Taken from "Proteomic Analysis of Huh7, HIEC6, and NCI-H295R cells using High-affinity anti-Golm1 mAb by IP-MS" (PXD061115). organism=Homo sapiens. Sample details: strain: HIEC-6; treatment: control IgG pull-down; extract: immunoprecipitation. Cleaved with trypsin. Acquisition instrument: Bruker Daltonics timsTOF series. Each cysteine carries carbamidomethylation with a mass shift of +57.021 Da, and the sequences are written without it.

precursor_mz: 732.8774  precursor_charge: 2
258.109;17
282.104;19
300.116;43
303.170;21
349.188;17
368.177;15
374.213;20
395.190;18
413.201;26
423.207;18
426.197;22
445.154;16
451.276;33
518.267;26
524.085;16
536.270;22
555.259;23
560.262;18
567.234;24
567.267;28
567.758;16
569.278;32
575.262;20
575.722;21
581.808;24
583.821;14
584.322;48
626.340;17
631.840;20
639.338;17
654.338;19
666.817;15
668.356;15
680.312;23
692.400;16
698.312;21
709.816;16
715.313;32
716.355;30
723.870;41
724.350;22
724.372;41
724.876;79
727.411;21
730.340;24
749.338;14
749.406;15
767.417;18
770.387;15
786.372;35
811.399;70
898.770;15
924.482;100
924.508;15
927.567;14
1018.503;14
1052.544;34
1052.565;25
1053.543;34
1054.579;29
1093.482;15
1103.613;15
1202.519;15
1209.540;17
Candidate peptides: not identified
Observed mass: 1463.740 Da